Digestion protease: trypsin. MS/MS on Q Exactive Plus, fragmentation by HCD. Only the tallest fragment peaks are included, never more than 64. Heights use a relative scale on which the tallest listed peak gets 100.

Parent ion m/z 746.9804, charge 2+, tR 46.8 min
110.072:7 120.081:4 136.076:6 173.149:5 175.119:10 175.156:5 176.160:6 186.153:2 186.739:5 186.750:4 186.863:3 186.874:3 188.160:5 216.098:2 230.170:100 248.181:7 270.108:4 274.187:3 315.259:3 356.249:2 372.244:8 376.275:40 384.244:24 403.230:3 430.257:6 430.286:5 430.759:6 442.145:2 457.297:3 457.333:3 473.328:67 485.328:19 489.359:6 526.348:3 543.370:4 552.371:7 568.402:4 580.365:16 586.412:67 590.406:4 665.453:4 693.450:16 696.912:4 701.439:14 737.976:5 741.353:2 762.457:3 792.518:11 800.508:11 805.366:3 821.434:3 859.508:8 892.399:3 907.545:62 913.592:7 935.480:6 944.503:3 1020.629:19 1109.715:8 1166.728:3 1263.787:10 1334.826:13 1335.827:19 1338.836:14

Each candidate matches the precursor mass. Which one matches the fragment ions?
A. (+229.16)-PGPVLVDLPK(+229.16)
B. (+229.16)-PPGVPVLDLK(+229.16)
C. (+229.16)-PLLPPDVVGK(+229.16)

A
Match counts for b and y ions: 15 for A, 6 for B and 2 for C.

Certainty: 0.99
Assigned peaks: 230.170 is tag ion | 586.412 is y3 | 473.328 is y2 | 907.545 is b7 | 376.275 is y1 | 384.244 is b2 | 1020.629 is b8 | 580.365 is b4 | 693.450 is b5 | 701.439 is y4 | 792.518 is b6 | 800.508 is y5 | 1109.715 is y8 | 913.592 is y6 | 552.371 is a4 | 737.976 is parent-H2O++ | 665.453 is a5 | 568.402 is y3-H2O | 1166.728 is y9 | 457.297 is y6++ | 356.249 is a2